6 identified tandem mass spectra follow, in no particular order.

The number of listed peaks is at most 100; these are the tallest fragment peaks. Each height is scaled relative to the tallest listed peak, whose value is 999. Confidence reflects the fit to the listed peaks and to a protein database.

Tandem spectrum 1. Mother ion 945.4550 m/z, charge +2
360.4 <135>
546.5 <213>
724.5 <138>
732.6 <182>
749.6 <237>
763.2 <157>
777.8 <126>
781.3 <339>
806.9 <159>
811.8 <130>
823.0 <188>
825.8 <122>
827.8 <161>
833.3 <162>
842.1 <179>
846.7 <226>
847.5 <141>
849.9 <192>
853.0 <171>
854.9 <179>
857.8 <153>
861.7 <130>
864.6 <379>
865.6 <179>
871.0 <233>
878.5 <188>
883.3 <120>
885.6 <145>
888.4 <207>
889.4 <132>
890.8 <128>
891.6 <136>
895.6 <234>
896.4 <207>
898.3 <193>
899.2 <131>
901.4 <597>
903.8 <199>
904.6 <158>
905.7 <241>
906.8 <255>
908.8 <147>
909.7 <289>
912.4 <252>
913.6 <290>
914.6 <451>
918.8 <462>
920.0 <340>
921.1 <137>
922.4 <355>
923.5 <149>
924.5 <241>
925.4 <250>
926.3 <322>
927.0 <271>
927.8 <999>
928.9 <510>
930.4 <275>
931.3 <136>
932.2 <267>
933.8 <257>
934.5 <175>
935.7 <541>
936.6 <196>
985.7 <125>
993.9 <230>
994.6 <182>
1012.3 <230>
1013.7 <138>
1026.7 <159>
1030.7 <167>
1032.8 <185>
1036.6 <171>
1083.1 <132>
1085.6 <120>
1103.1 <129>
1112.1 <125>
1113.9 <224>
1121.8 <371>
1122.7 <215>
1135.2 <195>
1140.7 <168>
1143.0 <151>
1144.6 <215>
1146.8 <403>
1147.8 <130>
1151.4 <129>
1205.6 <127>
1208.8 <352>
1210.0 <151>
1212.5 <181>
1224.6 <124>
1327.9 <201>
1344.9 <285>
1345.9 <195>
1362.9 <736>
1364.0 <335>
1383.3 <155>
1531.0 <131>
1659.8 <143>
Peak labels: 360.4 is y3, 546.5 is y5, 732.6 is y6, 846.7 is y7, 1032.8 is y9, 1146.8 is y10, 1362.9 is y12, 1344.9 is b12, 1531.0 is b14, 1026.7 is b10-H2O, 1140.7 is b11-H2O, 1327.9 is b12-NH3, 847.5 is y7+i, 1147.8 is y10+i, 1345.9 is b12+i, 1364.0 is y12+i
Suggested sequence: LDSLVSENGENWSVGQR
Confidence: very likely, 90%
PTMs: none; Intensity explained: 17%; Cleavages seen: 7 of 16

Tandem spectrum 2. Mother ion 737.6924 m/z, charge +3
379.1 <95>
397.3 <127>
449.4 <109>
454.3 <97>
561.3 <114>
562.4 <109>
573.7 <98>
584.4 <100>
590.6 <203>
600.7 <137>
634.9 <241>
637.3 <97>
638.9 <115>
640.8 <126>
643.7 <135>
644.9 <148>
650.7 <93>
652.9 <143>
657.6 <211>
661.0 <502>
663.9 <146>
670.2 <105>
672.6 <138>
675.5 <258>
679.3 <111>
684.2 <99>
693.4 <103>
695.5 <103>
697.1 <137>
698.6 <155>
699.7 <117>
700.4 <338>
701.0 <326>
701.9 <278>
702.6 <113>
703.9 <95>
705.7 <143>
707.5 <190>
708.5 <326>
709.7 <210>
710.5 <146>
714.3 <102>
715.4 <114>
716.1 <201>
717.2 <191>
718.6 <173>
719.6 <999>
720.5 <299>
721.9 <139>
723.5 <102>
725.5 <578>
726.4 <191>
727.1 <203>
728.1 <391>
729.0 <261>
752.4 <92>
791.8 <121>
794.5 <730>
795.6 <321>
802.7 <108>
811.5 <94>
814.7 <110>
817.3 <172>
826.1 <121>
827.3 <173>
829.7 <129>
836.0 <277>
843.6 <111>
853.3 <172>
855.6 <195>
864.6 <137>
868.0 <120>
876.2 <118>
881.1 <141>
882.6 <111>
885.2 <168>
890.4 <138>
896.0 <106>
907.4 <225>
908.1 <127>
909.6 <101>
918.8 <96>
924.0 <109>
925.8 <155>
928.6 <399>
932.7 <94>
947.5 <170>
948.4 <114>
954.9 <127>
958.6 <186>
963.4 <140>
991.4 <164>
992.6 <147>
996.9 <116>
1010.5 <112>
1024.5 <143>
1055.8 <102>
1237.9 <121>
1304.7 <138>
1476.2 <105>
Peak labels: 794.5 is y7, 675.5 is b6, 1304.7 is b12, 652.9 is b12²⁺, 811.5 is b15²⁺, 885.2 is b16²⁺, 928.6 is b17²⁺, 397.3 is b4-H2O, 700.4 is b13-H2O²⁺, 795.6 is y7+i
Suggested sequence: EVDAFIDALNDTIGFFSSLH
Confidence: very likely, 90%
PTMs: none; Intensity explained: 15%; Cleavages seen: 6 of 19; Protein: cysteine desulfurase (SELMODRAFT_86206, D8R6F3)

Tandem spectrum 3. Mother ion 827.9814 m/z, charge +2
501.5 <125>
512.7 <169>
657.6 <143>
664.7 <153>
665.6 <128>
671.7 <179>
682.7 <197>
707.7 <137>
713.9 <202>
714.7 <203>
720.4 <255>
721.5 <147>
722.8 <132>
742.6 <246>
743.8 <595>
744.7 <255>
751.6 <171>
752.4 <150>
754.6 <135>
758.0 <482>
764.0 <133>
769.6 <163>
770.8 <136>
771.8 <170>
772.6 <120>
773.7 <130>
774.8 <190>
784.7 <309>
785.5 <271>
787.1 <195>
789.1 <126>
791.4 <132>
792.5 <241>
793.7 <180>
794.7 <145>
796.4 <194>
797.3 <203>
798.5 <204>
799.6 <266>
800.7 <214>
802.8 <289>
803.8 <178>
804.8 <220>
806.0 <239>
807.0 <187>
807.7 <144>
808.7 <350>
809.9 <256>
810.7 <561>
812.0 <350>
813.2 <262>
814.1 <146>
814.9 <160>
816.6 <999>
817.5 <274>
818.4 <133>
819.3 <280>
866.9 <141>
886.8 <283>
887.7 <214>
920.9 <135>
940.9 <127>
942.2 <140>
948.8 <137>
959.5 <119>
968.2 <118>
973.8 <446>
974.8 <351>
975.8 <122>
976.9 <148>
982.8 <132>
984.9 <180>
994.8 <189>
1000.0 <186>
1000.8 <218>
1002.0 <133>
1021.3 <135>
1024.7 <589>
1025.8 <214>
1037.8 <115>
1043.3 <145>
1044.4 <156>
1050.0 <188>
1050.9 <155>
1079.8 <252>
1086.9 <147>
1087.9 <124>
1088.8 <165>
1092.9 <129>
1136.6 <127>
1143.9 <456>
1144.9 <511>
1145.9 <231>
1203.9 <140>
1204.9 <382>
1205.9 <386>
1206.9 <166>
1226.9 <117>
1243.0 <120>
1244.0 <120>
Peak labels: 501.5 is y5, 671.7 is y7, 742.6 is y8, 799.6 is y9, 886.8 is y10, 973.8 is y11, 1086.9 is y12, 1143.9 is y13, 1243.0 is y14, 512.7 is b5, 682.7 is b7, 769.6 is b8, 664.7 is b7-H2O, 751.6 is b8-H2O, 819.3 is parent-H2O²⁺, 974.8 is y11+i, 1087.9 is y12+i
Suggested sequence: EGLLVGISSGAAVAAAIR
Confidence: very likely, 90%
PTMs: none; Intensity explained: 18%; Cleavages seen: 9 of 17; Protein: Cysteine synthase (SELMODRAFT_234035, D8SH18)

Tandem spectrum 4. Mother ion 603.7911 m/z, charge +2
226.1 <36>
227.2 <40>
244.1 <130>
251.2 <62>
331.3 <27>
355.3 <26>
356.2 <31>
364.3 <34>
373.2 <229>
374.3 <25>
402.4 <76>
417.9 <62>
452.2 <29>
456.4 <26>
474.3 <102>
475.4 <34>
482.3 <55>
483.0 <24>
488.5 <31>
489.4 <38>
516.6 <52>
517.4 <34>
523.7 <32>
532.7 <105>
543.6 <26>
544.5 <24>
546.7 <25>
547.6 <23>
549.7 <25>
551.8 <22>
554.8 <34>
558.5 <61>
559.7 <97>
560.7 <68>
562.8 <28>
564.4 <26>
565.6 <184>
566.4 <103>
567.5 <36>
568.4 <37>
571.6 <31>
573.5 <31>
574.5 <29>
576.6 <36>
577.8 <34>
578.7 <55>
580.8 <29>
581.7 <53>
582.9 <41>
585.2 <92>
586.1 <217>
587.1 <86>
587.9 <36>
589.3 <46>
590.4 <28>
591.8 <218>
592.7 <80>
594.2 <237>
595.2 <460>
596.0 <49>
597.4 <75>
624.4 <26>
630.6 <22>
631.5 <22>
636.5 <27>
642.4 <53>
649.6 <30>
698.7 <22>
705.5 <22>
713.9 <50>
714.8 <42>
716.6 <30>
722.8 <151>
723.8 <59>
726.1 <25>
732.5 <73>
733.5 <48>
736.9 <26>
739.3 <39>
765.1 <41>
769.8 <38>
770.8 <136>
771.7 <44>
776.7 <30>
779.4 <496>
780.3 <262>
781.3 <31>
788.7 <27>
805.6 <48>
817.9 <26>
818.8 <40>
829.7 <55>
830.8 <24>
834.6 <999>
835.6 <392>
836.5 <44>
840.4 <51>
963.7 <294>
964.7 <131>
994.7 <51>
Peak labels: 402.4 is y3, 565.6 is y4, 636.5 is y5, 834.6 is y7, 963.7 is y8, 244.1 is b2, 373.2 is b3, 642.4 is b6, 226.1 is b2-H2O, 227.2 is b2-NH3, 355.3 is b3-H2O, 356.2 is b3-NH3, 452.2 is b4-H2O, 624.4 is b6-H2O, 595.2 is parent-H2O²⁺, 374.3 is b3+i, 835.6 is y7+i, 964.7 is y8+i
Suggested sequence: NEEPTAYLNR
Confidence: near certain, 99%
PTMs: none; Intensity explained: 39%; Cleavages seen: 5 of 9

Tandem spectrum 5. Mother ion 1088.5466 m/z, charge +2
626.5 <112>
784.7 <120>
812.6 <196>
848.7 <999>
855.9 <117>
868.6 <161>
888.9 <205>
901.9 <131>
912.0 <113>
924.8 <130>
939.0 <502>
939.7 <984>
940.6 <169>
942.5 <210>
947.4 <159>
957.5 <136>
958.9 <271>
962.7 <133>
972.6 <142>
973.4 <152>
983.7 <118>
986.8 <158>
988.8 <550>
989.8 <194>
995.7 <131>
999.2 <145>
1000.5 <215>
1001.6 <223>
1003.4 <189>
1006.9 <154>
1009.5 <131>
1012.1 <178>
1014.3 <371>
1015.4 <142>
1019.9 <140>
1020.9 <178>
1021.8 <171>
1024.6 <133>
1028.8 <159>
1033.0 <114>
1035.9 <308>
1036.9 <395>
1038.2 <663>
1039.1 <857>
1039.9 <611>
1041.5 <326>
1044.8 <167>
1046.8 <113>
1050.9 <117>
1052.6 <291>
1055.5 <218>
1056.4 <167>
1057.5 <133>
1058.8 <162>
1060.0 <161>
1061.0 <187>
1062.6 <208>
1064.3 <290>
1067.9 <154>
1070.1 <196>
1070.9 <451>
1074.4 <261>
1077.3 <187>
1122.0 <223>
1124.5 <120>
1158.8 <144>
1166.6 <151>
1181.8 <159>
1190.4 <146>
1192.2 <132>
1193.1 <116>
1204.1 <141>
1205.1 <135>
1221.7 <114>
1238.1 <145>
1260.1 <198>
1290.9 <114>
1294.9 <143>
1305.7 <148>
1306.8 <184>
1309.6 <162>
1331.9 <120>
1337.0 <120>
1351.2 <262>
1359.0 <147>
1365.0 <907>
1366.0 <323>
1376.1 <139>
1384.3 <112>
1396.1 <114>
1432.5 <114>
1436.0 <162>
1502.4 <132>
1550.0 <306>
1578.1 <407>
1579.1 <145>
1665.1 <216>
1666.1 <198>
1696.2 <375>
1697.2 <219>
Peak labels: 868.6 is y7, 939.7 is y8, 1052.6 is y9, 1181.8 is y10, 1294.9 is y11, 1366.0 is y12, 1578.1 is y14, 1665.1 is y15, 947.4 is y17²⁺, 995.7 is b10, 1238.1 is b12, 1290.9 is b13-H2O, 940.6 is y8+i, 1579.1 is y14+i, 1666.1 is y15+i
Suggested sequence: AVIEVSPDALELANEADTYR
Confidence: very likely, 90%
PTMs: none; Intensity explained: 16%; Cleavages seen: 9 of 19

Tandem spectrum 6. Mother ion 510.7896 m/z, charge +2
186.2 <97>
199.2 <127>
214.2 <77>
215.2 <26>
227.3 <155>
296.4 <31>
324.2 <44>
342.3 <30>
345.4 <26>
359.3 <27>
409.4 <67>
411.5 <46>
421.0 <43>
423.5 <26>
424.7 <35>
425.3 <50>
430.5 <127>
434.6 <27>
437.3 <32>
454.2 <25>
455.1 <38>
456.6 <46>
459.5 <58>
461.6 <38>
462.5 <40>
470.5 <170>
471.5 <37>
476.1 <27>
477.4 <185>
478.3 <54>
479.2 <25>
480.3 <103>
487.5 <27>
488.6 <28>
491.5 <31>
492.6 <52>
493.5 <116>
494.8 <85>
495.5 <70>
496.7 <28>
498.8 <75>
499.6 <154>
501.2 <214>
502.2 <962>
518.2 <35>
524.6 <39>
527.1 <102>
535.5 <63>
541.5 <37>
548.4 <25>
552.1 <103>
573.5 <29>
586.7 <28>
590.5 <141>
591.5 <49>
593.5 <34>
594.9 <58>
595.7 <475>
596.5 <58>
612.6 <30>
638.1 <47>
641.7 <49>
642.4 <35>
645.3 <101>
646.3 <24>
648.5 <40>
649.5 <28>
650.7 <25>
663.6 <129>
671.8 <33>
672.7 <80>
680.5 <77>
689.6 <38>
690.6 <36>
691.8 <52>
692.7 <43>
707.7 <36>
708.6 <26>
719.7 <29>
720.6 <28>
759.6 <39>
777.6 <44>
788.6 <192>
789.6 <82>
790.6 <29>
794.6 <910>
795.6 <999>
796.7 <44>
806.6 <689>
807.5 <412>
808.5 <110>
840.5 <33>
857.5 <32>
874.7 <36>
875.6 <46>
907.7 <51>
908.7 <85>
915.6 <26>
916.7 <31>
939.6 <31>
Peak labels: 409.4 is y3, 480.3 is y4, 794.6 is y7, 227.3 is b2, 541.5 is b5, 759.6 is b7, 874.7 is b8, 296.4 is b3-H2O, 857.5 is b8-NH3, 199.2 is a2, 502.2 is parent-H2O²⁺
Suggested sequence: LLSNLAFDK
Confidence: near certain, 99%
PTMs: none; Intensity explained: 25%; Cleavages seen: 5 of 8

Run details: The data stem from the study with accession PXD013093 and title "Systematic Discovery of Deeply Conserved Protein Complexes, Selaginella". Sampled organism(s): Selaginella moellendorffii. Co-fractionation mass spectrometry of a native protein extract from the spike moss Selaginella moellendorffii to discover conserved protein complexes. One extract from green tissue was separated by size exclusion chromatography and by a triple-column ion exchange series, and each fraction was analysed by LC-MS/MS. Cleaved with trypsin. Note that the instrument was Orbitrap Fusion Lumos. Fragment m/z values are accurate only to about 0.5.